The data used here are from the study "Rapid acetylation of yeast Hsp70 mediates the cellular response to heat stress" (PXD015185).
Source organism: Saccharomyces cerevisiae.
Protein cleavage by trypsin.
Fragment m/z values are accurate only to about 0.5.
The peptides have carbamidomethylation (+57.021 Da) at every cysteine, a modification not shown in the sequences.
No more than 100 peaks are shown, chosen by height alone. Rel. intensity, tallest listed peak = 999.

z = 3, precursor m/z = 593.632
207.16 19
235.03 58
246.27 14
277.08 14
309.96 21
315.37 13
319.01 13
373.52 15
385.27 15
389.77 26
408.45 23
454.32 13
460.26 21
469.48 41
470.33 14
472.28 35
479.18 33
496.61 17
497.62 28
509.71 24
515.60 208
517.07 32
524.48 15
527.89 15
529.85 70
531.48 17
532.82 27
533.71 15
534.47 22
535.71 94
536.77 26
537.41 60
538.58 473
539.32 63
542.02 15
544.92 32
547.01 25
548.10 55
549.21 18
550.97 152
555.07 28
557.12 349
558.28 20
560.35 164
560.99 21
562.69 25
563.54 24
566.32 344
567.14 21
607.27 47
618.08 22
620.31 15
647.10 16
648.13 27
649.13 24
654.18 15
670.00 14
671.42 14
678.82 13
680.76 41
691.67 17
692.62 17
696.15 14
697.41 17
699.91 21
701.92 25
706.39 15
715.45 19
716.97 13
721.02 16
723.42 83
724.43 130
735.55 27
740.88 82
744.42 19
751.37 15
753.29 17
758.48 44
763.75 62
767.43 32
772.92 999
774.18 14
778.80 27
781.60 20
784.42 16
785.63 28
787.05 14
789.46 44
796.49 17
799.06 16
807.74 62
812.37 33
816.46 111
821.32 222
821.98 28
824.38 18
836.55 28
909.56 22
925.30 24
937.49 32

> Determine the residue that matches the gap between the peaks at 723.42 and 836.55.
A residue mass of 113.08, that of leucine or isoleucine (L/I), matches the observed gap of 113.13.

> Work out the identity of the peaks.
772.92 -> y13(2+) | 566.32 -> b5 | 515.60 -> y13(3+) | 724.43 -> y12(2+) | 816.46 -> y14(2+) | 723.42 -> y6 | 235.03 -> b2 | 767.43 -> b13(2+) | 937.49 -> y8 | 836.55 -> y7 | 567.14 -> b5 13C

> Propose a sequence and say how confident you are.
M(+15.99)SPSM(+15.99)FETINHLIVK
ID confidence: very strong, 99%

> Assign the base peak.
It is y13(2+) at m/z 772.92: the last 13 residues (PSMFETINHLIVK), charge 2+.